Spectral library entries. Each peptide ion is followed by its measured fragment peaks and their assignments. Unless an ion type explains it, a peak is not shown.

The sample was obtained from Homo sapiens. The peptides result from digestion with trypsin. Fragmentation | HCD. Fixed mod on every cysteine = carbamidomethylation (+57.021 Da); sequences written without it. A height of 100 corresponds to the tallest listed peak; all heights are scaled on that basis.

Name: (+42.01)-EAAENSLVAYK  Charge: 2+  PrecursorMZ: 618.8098
102.055:29[immonium E] 115.087:23[int AA-CO] 129.102:14[y1-H2O] 130.086:15[y1-NH3] 136.076:11[immonium Y]
143.081:24[int AA] 144.066:24[a1] 147.113:38[y1] 172.060:100[b1] 173.092:11[int AE-CO]
201.087:12[int AE] 201.124:5[int SL] 202.082:5[int NS] 215.102:4[a2] 243.097:81[b2]
272.124:8[int AAE] 297.155:4[int NSL-H2O] 310.176:24[y2] 313.114:7[int ENS-H2O] 314.135:19[b3]
315.131:4[int AEN] 315.166:7[int NSL] 331.124:4[int ENS] 371.229:4[int SLVA] 381.214:38[y3]
414.234:4[int NSLV] 443.172:5[b4] 480.281:18[y4] 593.365:5[y5] 626.240:8[b6-H2O]
644.248:4[b6] 680.397:11[y6] 794.438:19[y7] 905.468:5[y8-H2O] 906.458:7[y8-NH3]
923.483:18[y8] 994.527:7[y9]
Match confidence: firm